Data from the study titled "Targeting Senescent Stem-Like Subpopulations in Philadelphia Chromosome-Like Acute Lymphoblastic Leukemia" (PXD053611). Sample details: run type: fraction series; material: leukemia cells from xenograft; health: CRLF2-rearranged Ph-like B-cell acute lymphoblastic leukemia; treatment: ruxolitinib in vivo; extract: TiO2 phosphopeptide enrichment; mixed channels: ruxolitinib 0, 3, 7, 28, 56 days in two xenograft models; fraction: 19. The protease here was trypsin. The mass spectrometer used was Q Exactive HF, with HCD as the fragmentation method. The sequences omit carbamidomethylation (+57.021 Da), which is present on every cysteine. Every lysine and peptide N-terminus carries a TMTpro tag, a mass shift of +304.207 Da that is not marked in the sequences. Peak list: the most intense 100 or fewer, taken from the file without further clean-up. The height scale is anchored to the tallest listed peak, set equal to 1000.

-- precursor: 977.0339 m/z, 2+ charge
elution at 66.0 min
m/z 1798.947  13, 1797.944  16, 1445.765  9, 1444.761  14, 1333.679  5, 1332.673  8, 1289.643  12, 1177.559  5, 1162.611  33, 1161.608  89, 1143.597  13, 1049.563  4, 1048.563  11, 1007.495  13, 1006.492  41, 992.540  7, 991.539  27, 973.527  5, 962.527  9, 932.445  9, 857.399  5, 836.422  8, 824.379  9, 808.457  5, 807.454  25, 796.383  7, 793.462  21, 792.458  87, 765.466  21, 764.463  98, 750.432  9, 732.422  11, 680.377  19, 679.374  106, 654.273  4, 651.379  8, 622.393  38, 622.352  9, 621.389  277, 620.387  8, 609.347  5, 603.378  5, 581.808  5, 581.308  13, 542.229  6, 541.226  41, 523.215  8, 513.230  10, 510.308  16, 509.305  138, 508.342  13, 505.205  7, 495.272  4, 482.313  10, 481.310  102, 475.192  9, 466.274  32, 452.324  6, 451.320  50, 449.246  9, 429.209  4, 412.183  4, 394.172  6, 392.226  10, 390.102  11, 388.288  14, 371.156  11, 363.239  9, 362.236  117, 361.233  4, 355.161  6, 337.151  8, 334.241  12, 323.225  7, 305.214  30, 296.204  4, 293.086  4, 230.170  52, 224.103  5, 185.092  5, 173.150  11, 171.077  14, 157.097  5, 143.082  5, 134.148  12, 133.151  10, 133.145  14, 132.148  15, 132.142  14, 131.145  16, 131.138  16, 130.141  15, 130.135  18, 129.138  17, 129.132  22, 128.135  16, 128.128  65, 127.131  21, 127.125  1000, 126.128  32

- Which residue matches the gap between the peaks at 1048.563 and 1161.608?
  The peaks are 113.045 apart, matching proline (P) with oxidation with residue mass 113.048.

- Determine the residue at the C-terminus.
  Lysine, i.e. K.

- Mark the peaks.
  y(1) +K = 451.32, y(2) +G = 508.34, y(3) +P(+15.99) = 621.39, y(4) +E = 750.43, y(5) +G = 807.45, y(7) +PS = 991.54, y(8) +G = 1048.56, y(9) +P(+15.99) = 1161.61, y(9)++ = 581.31, y(12) +P(+15.99)GL = 1444.76, b(1) +G = 362.24, b(2) +F = 509.31, b(3) +P(+15.99) = 622.35, b(4) +G = 679.37, b(5) +L = 792.46, b(7) +P(+15.99)G = 962.53, b(11) = 1332.67, y(3)-H2O = 603.38, y(4)-H2O = 732.42, y(7)-H2O = 973.53, y(9)-H2O = 1143.60, a(1) = 334.24, a(2) = 481.31, a(4) = 651.38, a(5) = 764.46, int(P(+15.99)G-CO) = 143.08, int(PS-CO) = 157.10, int(P(+15.99)G) = 171.08, int(PS) = 185.09, int(P(+15.99)GPS) = 355.16, int(PSGE) = 371.16, int(P(+15.99)GPSG) = 412.18, int(P(+15.99)GPSGE) = 541.23, whole tag = 305.21, tag reporter = 126.13, tag reporter = 127.13, tag reporter = 127.13, tag reporter = 128.13, tag reporter = 128.14, tag reporter = 129.13, tag reporter = 129.14, tag reporter = 130.14, tag reporter = 130.14, tag reporter = 131.14, tag reporter = 131.15, tag reporter = 132.14, tag reporter = 132.15, tag reporter = 133.15, tag reporter = 133.15, tag reporter = 134.15, b(1) isotope = 363.24, y(1) isotope = 452.32, a(2) isotope = 482.31, b(2) isotope = 510.31, int(P(+15.99)GPSGE) isotope = 542.23, y(9)++ isotope = 581.81, y(3) isotope = 622.39, b(4) isotope = 680.38, a(5) isotope = 765.47, b(5) isotope = 793.46, y(5) isotope = 808.46, y(7) isotope = 992.54, y(8) isotope = 1049.56, y(9) isotope = 1162.61, b(11) isotope = 1333.68, y(12) isotope = 1445.77

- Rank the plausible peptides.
  * GFP(+15.99)GLP(+15.99)GPSGEP(+15.99)GK [90%]

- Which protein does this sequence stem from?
  Collagen alpha-1(II) chain (Col2a1, P28481), residues 993 to 1006 (other genes whose proteins hold it: 1).

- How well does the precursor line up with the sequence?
  The calculated value is m/z 977.0323, and the resulting error is +1.6 ppm.